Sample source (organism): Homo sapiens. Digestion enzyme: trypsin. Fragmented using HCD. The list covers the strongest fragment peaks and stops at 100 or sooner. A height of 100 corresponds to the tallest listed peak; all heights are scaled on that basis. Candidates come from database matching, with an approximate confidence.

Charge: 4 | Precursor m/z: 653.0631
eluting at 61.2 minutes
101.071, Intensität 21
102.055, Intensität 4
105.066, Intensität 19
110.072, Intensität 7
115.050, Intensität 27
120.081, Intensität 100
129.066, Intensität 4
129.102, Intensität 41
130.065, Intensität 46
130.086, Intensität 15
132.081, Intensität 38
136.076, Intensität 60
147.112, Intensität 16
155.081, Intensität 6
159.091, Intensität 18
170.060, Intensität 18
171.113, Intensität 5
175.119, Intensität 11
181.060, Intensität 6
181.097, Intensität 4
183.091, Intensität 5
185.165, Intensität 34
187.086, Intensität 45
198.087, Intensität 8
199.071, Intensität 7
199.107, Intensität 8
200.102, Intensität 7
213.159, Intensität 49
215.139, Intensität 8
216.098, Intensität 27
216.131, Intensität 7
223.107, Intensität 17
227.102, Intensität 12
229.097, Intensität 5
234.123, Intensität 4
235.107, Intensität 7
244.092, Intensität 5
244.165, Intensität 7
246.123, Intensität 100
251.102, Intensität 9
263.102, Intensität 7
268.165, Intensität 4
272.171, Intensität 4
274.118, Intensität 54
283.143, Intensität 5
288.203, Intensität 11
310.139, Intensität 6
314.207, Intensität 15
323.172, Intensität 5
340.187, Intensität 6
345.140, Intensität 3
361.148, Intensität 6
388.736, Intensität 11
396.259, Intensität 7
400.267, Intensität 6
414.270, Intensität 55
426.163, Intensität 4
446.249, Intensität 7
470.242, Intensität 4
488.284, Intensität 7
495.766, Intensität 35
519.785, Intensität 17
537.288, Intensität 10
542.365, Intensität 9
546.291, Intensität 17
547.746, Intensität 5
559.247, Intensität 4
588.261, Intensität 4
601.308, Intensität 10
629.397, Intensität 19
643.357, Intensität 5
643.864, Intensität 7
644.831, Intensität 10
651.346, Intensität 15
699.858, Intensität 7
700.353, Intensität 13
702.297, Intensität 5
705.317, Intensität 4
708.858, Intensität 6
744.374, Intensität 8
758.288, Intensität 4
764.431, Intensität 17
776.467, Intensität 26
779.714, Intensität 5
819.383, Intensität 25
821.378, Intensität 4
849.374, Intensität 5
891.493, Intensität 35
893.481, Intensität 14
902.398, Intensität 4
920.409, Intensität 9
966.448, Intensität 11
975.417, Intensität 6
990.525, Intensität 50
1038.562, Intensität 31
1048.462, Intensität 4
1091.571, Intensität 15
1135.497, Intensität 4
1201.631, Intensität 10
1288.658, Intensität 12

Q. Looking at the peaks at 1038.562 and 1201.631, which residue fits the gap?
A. The difference is 163.069, which corresponds to tyrosine (Y), residue mass 163.063.

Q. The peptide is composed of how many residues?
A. 22 residues.

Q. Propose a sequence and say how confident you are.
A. SWSQEDKNFAQSYFDFSKPGIK
Conf.: 99%

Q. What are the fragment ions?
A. 101.07 is immonium Q, 102.06 is immonium E, 120.08 is immonium F, 129.10 is y1-H2O, 130.09 is y1-NH3, 136.08 is immonium Y, 147.11 is y1, 155.08 is internal PG, 159.09 is immonium W, 171.11 is internal GI, 198.09 is internal SQ-H2O, 200.10 is internal AQ, 216.10 is internal SQ, 223.11 is internal SY-CO, 235.11 is internal FS, 246.12 is a2, 251.10 is internal SY, 263.10 is internal FD, 268.17 is internal PGI, 274.12 is b2, 345.14 is internal SQE, 361.15 is b3, 388.74 is y7++, 396.26 is y4-H2O, 414.27 is y4, 426.16 is internal YFD, 446.25 is y8++, 519.79 is y9++, 542.37 is y5, 588.26 is b10-H2O++, 601.31 is y10++, 629.40 is y6, 644.83 is y11++, 699.86 is y12-H2O++, 700.35 is y12-NH3++, 708.86 is y12++, 744.37 is y13++, 776.47 is y7, 891.49 is y8, 975.42 is b8, 1038.56 is y9, 1201.63 is y10, 1288.66 is y11

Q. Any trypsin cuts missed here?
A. The peptide has 1, after K7.